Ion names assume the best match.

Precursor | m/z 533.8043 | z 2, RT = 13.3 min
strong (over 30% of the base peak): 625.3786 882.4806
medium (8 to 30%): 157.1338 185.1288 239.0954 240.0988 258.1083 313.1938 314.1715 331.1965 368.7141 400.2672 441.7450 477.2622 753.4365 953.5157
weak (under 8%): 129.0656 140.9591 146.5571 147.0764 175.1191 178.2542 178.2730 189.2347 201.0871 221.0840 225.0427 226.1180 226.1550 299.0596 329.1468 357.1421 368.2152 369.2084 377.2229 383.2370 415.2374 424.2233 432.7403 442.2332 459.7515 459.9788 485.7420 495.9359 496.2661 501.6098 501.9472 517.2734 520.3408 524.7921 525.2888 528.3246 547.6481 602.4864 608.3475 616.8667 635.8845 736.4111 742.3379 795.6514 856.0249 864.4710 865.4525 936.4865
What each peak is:
- 157.1338: a(2)
- 175.1191: y(1)
- 185.1288: b(2)
- 201.0871: int(AE)
- 226.1180: int(QP)
- 226.1550: int(PK)
- 240.0988: int(EQ-18)
- 258.1083: int(EQ)
- 313.1938: y(5)^2
- 314.1715: b(3)
- 329.1468: int(AEQ)
- 377.2229: y(6)^2
- 383.2370: y(3)-17
- 400.2672: y(3)
- 424.2233: b(4)-18
- 432.7403: y(7)-18^2
- 441.7450: y(7)^2
- 442.2332: b(4)
- 477.2622: y(8)^2
- 525.2888: precursor-17^2
- 528.3246: y(4)
- 608.3475: y(5)-17
- 625.3786: y(5)
- 736.4111: y(6)-17
- 753.4365: y(6)
- 864.4710: y(7)-18
- 865.4525: y(7)-17
- 882.4806: y(7)
- 936.4865: y(8)-17
- 953.5157: y(8)
Peptide candidates:
1. IAEQPQPKR	99%
Modifications: none; Formula: C46H79N15O14; Calculated monoisotopic mass: 1065.5931 Da; Mass error: +0.9 ppm; Share of listed intensity explained: 77%; Backbone bonds with an ion: 7 of 8; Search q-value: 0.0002; Source protein: CDC42 small effector protein 2 (CDC42SE2, Q9NRR3); Protein's organism: Homo sapiens; Precursor neutral mass: 1065.594 Da

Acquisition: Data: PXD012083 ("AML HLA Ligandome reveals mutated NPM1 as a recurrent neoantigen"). Material from Homo sapiens was analysed. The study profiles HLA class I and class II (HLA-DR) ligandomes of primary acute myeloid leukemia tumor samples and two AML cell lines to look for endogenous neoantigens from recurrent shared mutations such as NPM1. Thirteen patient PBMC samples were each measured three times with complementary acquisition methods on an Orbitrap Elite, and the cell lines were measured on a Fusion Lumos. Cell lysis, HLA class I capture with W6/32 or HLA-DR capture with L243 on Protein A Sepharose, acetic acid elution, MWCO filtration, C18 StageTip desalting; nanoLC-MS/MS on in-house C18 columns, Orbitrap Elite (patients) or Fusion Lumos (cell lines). Conditions of this sample: clinical group: acute myeloid leukemia; extract: HLA-bound peptides (immunoprecipitation). The peptides were analyzed without enzymatic digestion. Fragmented by HCD.